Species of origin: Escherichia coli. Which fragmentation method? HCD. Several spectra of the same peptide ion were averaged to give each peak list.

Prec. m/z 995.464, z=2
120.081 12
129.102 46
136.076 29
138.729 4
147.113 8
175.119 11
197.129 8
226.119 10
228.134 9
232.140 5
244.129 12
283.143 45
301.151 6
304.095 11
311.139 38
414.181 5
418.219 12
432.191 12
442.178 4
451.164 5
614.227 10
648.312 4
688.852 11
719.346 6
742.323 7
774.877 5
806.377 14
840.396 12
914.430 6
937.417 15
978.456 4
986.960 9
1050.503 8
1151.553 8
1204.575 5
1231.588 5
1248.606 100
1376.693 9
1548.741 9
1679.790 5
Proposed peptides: {"YFMGDKPTLMSATEWGR": 0.99}
Modified residues: none
Molecular formula: C89H132N22O26S2
Backbone bonds with an ion: 13 of 16
Source protein: Soluble lytic murein transglycosylase (slt, P0AGC3)
Labelled peaks: immonium F (120.081) | immonium Y (136.076) | y1 (175.119) | y2 (232.140) | internal DK (244.129) | a2 (283.143) | internal GDK (301.151) | internal MGD (304.095) | b2 (311.139) | a3 (414.181) | y3 (418.219) | internal MGDK (432.191) | b3 (442.178) | internal FMGD (451.164) | b5 (614.227) | y5 (648.312) | y12(2+) (688.852) | y6 (719.346) | b6 (742.323) | y14(2+) (774.877) | y7 (806.377) | y15(2+) (840.396) | y8 (937.417) | y9 (1050.503) | y10 (1151.553) | y11-NH3 (1231.588) | y11 (1248.606) | y12 (1376.693) | y14 (1548.741) | y15 (1679.790)